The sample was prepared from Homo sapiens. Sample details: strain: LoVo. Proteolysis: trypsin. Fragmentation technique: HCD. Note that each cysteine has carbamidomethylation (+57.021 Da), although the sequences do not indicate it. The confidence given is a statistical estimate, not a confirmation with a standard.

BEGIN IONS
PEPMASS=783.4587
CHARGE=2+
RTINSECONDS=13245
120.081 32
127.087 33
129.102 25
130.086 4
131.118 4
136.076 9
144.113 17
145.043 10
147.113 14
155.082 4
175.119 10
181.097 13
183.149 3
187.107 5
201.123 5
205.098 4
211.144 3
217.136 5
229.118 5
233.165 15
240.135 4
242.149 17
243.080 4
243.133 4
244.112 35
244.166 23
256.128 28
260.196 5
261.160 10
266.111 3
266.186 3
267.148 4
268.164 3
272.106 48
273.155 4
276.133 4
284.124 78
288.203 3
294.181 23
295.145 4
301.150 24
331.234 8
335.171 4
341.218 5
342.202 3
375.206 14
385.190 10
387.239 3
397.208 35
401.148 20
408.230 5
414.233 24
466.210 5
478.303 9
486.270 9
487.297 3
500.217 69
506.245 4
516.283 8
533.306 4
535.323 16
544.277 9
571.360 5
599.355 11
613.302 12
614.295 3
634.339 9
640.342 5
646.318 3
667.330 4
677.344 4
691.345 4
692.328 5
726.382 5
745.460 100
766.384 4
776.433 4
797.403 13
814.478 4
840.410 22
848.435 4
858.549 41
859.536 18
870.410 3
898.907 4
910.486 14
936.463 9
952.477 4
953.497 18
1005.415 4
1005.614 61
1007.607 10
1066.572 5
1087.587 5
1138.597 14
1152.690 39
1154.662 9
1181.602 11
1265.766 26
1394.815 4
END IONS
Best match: (+43.01)-KELFFLPLGFALK
Probability correct: 0.85
Could also be: K(+43.01)ELFFLPLGFALK - 0.15
Same sequence; the site is what is uncertain.
Mods: carbamylation on the N-terminus
Elemental formula: C79H120N16O17
Monoisotopic mass: 1564.9017 Da
Bond coverage: 11 of 12
Annotated peaks, assuming the first: 147.113: y1 +K, 260.196: y2 +L, 331.234: y3 +A, 478.303: y4 +F, 535.323: y5 +G, 745.460: y7 +PL, 858.549: y8 +L, 1005.614: y9 +F, 1152.690: y10 +F, 1265.766: y11 +L, 1394.815: y12 +E, 301.150: b2 +(+43.01)-KE, 414.233: b3 +L, 129.102: y1-H2O, 130.086: y1-NH3, 284.124: b2-NH3, 397.208: b3-NH3, 544.277: b4-NH3, 691.345: b5-NH3, 144.113: a1, 273.155: a2, 183.149: internal-LP-CO, 205.098: internal-GF, 211.144: internal-LP, 233.165: internal-LF-CO, 243.133: internal-EL, 261.160: internal-LF, 267.148: internal-FF-CO, 268.164: internal-PLG, 276.133: internal-GFA, 295.145: internal-FF, 408.230: internal-LFF, 486.270: internal-PLGFA, 599.355: internal-PLGFAL, 120.081: imm. F